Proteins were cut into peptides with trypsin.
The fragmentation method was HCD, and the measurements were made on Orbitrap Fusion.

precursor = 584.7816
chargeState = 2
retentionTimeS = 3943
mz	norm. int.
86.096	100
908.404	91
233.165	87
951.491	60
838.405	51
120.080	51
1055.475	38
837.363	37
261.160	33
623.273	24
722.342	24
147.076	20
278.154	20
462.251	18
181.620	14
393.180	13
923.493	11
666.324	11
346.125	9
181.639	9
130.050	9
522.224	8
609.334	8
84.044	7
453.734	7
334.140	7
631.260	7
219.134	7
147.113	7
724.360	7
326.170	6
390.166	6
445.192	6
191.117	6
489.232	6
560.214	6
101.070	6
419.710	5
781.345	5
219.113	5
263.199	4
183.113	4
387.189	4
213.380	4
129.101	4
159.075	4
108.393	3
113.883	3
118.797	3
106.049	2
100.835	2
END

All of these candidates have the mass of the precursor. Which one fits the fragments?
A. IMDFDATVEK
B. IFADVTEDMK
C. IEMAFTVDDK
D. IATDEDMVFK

IFADVTEDMK (B).

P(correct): 99%
Assigned peaks:
| m/z | ion |
|---|---|
| 147.113 | y1 |
| 278.154 | y2 |
| 393.180 | y3 |
| 522.224 | y4 |
| 623.273 | y5 |
| 722.342 | y6 |
| 837.363 | y7 |
| 908.404 | y8 |
| 1055.475 | y9 |
| 261.160 | b2 |
| 129.101 | y1-18 |
| 233.165 | a2 |
| 191.117 | internal FA-28 |
| 219.113 | internal FA |
| 334.140 | internal FAD |
| 346.125 | internal TED |
| 387.189 | internal ADVT |
| 445.192 | internal DVTE |
| 84.044 | Imm-E-18 |
| 86.096 | Imm-L/I |
| 120.080 | Imm-F |